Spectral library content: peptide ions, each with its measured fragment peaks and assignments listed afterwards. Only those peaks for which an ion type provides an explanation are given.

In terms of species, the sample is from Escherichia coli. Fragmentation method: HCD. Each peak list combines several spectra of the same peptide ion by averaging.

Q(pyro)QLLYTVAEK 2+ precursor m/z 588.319
84.045 = 13 a1
86.097 = 100 L/I immonium
101.071 = 8 Q immonium
102.055 = 5 E immonium
129.102 = 29 y1-H2O
130.086 = 13 y1-NH3
136.075 = 51 Y immonium
143.117 = 6 VA-CO internal
147.112 = 21 y1
171.113 = 9 VA internal
173.128 = 17 TV-CO internal
199.180 = 21 LL-CO internal
201.123 = 10 TV internal
212.102 = 7 a2
227.175 = 11 LL internal
240.097 = 34 b2
325.187 = 24 a3
347.191 = 16 y3
353.181 = 60 b3
438.272 = 9 a4
446.258 = 6 y4
466.264 = 9 b4
547.307 = 23 y5
710.370 = 40 y6
823.452 = 10 y7
Conf.: 99%

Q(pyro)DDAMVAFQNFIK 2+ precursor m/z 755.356
120.081 = 19 F immonium
129.102 = 11 y1-H2O
130.087 = 6 y1-NH3
143.118 = 4 VA-CO internal
147.113 = 12 y1
159.077 = 2 DA-CO internal
171.113 = 4 VA internal
187.072 = 3 DA internal
203.122 = 5 MV-CO internal
219.113 = 2 AF internal
227.067 = 4 b2
231.116 = 2 MV internal
243.109 = 3 QN internal
260.197 = 5 y2
262.119 = 4 NF internal
276.134 = 4 FQ internal
342.094 = 30 b3
347.172 = 2 AFQ internal
375.204 = 2 NFI internal
385.136 = 24 a4
407.266 = 6 y3
413.131 = 100 b4
461.215 = 3 AFQN internal
516.176 = 2 a5
521.309 = 8 y4
537.246 = 3 FQNF internal
544.172 = 21 b5
632.343 = 4 y5-NH3
643.239 = 6 b6
649.368 = 7 y5
650.361 = 2 y5+i
796.436 = 17 y6
850.445 = 2 y7-NH3
867.473 = 42 y7
966.544 = 20 y8
1097.578 = 4 y9
Conf.: 99%

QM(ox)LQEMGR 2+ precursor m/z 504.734
101.071 = 38 a1
102.055 = 8 E immonium
104.053 = 11 M immonium
112.087 = 17 R-NH3 immonium
158.092 = 38 y1-NH3
175.119 = 100 y1
215.115 = 8 y2-NH3
232.141 = 11 y2
259.075 = 27 b2-NH3
363.182 = 20 y3
474.212 = 7 y4-H2O
492.223 = 27 y4
603.256 = 21 y5-NH3
620.283 = 29 y5
733.367 = 40 y6
816.406 = 8 y7-CH4SO
Conf.: 99%

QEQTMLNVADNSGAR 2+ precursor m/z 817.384
129.066 = 6 GA internal
175.119 = 21 y1
230.114 = 27 a2
240.098 = 35 b2-H2O
241.081 = 19 b2-NH3
258.109 = 26 b2
368.157 = 19 b3-H2O
369.139 = 29 b3-NH3
386.166 = 14 b3
390.209 = 11 y4
469.205 = 12 b4-H2O
470.189 = 50 b4-NH3
504.253 = 62 y5
600.243 = 10 b5-H2O
619.280 = 23 y6
690.317 = 77 y7
789.382 = 42 y8
808.378 = 49 prec-H2O²⁺
886.401 = 12 y9-NH3
903.427 = 100 y9
1016.510 = 88 y10
1147.550 = 41 y11
1248.600 = 40 y12
1359.635 = 8 y13-NH3
1376.657 = 22 y13
Conf.: 99%

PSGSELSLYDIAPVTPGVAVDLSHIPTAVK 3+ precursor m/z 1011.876
242.115 = 8 b3
246.182 = 26 y2
254.150 = 42 PGV internal
256.130 = 15 TPG internal
270.145 = 17 PTA internal
279.098 = 17 YD internal
298.141 = 23 DLS-H2O internal
300.155 = 10 DIA internal
311.136 = 10 b4-H2O
316.151 = 27 DLS internal
317.219 = 18 y3
325.188 = 35 PGVA internal
329.146 = 17 b4
397.210 = 15 DIAP internal
440.177 = 16 b5-H2O
458.188 = 39 b5
479.216 = 16 SLYD internal
515.320 = 100 y5
539.285 = 16 PGVAVD internal
543.282 = 22 a6
553.264 = 14 b6-H2O
571.273 = 43 b6
628.406 = 17 y6
640.296 = 27 b7-H2O
658.304 = 24 b7
752.434 = 57 y15²⁺
765.469 = 14 y7
771.389 = 23 b8
852.500 = 17 y8
965.589 = 17 y9
1049.480 = 56 b10
1080.609 = 21 y10
1162.573 = 21 b11
1179.681 = 19 y11
1233.612 = 40 b12
1250.716 = 26 y12
1503.859 = 49 y15
1504.857 = 49 y15+i
Conf.: 99%